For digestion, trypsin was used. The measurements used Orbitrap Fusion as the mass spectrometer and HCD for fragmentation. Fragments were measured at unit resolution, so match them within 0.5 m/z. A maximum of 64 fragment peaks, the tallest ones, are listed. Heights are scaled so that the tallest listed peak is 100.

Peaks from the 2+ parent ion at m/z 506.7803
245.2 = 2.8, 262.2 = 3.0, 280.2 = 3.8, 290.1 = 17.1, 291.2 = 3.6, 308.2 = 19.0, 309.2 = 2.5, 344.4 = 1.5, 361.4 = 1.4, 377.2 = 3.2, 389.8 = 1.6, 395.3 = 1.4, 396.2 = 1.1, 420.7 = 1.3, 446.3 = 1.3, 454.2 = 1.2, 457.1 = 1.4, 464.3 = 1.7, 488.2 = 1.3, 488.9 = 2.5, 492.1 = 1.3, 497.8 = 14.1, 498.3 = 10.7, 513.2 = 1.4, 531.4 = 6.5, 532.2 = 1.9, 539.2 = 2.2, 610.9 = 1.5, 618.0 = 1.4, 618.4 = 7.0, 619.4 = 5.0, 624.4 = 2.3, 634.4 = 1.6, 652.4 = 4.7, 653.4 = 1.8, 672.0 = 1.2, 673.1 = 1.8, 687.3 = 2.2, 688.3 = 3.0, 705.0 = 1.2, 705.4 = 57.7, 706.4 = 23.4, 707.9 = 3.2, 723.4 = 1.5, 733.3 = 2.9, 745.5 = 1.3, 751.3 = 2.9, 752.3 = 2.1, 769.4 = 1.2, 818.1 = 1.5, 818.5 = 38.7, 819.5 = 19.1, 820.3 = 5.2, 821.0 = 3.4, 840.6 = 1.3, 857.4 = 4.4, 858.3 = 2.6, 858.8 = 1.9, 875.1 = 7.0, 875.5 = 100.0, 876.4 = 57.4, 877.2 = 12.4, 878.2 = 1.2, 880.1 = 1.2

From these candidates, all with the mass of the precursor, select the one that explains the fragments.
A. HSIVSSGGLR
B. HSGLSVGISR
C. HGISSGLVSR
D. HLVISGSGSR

Answer: C, HGISSGLVSR. How many b and y ions does each candidate match? 5 for A, 8 for B, 12 for C and 3 for D.

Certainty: high
Annotated peaks: y9 875.5, y7 705.4, y9+i 876.4, y8 818.5, y7+i 706.4, y8+i 819.5, b3 308.2, b3-H2O 290.1, precursor-H2O²⁺ 497.8, y6 618.4, y5 531.4, b7 652.4, y9-H2O 857.4, a3 280.2, b4-H2O 377.2, y2 262.2, y7-NH3 688.3, b8-H2O 733.3, b8 751.3, y2-NH3 245.2, y9-H2O+i 858.3, a7 624.4, y7-H2O 687.3, b6 539.2, b7+i 653.4